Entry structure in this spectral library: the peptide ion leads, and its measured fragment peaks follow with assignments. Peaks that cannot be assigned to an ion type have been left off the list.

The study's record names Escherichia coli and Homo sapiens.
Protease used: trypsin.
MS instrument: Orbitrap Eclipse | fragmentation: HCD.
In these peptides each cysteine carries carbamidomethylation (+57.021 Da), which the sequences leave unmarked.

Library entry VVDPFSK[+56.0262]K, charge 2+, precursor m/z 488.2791
84.081 100 imm. K-NH3
120.081 80 imm. F
129.102 84 y1-H2O
130.086 52 y1-NH3
147.113 89 y1
171.149 38 a2
199.144 15 b2
331.234 10 y2
565.334 24 y4
662.387 36 y5
777.413 22 y6
Certainty: 0.90

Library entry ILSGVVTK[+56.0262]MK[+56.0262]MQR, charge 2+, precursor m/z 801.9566
101.071 6 imm. Q
173.128 4 LS-CO internal
175.119 24 y1
199.180 56 a2
201.123 10 LS internal
226.118 4 SGV-H2O internal
227.175 35 b2
240.134 6 LSG-H2O internal
244.129 30 SGV internal
258.145 7 LSG internal
286.177 4 TK[+56.0262] internal
303.178 13 y2
314.208 5 b3
316.169 5 K[+56.0262]M internal
343.198 9 SGVV internal
353.219 8 b4-H2O
357.214 27 LSGV internal
371.230 6 b4
434.219 22 y3
442.303 13 a5
470.298 13 b5
517.779 5 y7++
618.340 23 y4
749.380 40 y5
933.501 32 y6
1034.549 100 y7
1133.617 93 y8
1232.684 8 y9
1233.687 8 y9 iso1
1289.705 17 y10
1359.712 4 y11-NH3
1376.737 59 y11
Certainty: 0.90

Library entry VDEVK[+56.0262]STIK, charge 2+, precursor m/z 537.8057
84.045 19 imm. E-H2O
84.081 66 imm. K-NH3
86.097 100 imm. L/I
102.056 14 imm. E
129.103 79 y1-H2O
130.087 21 y1-NH3
147.114 37 y1
187.109 44 a2
215.104 58 b2
344.148 33 b3
448.280 34 y4
632.403 73 y5
731.472 38 y6
860.516 61 y7
975.538 58 y8
Certainty: 0.90